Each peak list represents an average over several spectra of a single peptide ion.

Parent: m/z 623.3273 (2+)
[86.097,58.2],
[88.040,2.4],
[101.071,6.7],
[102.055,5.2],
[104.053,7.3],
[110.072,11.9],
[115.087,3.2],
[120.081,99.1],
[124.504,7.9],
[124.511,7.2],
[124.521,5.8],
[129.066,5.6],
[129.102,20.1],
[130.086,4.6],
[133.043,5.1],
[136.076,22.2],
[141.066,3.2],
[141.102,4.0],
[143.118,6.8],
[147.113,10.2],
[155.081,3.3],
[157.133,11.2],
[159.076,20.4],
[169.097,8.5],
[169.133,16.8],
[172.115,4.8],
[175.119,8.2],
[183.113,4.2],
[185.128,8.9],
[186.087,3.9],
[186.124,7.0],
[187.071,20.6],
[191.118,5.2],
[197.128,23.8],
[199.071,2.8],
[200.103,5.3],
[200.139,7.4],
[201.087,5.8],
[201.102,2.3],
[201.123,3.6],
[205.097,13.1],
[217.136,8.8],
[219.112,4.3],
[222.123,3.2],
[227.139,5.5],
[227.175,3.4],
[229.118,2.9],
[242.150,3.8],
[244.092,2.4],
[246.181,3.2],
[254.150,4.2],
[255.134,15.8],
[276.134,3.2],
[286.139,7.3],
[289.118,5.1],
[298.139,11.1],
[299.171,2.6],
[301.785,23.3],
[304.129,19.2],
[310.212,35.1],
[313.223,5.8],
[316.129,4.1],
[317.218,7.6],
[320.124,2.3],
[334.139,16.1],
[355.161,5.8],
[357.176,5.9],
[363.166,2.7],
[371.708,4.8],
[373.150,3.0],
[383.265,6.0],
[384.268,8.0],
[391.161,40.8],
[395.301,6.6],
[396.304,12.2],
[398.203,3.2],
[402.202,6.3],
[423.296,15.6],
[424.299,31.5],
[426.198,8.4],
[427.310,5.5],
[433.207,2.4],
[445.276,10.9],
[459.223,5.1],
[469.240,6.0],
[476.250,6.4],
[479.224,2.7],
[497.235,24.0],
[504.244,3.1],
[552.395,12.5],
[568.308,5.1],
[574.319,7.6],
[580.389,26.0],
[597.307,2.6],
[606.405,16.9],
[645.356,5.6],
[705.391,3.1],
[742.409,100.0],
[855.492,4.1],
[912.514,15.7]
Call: DAFGLPAEGAAVK (confident, 99%)
Modifications: none
Calculated mass: 1244.6401 Da
Backbone bonds with an ion: 10 of 12
Order not shown by the fragments: D1-A2, G9-A10
Ions assigned: 742.409 y8 | 120.081 imm. F | 86.097 imm. L/I | 391.161 b4 | 497.235 PAEGAA internal | 187.071 b2 | 159.076 a2 | 129.102 y1-H2O | 334.139 b3 | 912.514 y10 | 298.139 PAE internal | 445.276 y5 | 147.113 y1 | 426.198 PAEGA internal | 574.319 y6 | 317.218 y3 | 476.250 a5 | 355.161 PAEG internal | 645.356 y7 | 200.103 GAA internal | 102.055 imm. E | 371.708 y8^2 | 130.086 y1-NH3 | 855.492 y9 | 316.129 b3-H2O | 242.150 AAV internal | 246.181 y2 | 276.134 AFG internal | 504.244 b5 | 373.150 b4-H2O | 363.166 a4 | 299.171 GAAV internal | 88.040 a1

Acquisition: Biological source: Escherichia coli. Acquired with HCD fragmentation.